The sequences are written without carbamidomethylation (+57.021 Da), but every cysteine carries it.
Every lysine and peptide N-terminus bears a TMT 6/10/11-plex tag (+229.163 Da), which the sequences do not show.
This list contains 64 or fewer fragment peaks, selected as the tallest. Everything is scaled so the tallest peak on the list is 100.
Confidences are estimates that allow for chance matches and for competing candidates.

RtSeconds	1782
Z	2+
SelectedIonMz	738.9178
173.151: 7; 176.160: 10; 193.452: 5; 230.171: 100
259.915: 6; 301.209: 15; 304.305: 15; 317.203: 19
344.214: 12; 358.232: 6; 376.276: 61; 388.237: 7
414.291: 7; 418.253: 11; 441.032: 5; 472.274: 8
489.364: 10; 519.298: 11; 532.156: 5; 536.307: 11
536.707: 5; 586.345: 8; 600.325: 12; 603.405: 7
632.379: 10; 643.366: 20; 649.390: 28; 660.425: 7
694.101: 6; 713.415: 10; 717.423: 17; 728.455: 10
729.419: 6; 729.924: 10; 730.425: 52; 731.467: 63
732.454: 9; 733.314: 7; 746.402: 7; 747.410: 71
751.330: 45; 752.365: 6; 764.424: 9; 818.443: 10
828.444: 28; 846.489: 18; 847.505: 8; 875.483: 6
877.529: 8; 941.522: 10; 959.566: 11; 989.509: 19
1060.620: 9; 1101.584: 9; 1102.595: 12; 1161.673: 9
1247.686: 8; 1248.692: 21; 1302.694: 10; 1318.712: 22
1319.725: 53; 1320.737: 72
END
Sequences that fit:
#1 NQQLDLCK (secure)
Modified residues: only the fixed ones
Molecular formula: C57[13C]8H111N15[15N]2O19S
Mass error: +2.6 ppm
Explained intensity: 27%
Cleavages seen: 7 of 7
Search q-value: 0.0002
Protein: Pituitary homeobox 1 (Pitx1, Q99NA7)
Protein positions: 150-157
Species: Rattus norvegicus
Precursor neutral mass: 1475.821 Da
Assignments: tag ion at 230.171, b1 at 344.214, y1 at 376.276, b2 at 472.274, y2 at 536.307, b3 at 600.325, y3 at 649.390, b4 at 713.415, y4-18 at 746.402, y4 at 764.424, b5 at 828.444, b6 at 941.522

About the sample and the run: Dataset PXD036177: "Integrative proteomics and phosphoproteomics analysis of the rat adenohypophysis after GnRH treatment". Species of origin: Rattus norvegicus. Experimental condition: material: adenohypophysis; multiplexed conditions: negative control and GnRH (gonadorelin) treated. Proteins were cut into peptides with trypsin. How were the spectra acquired? On Q Exactive HF, using HCD.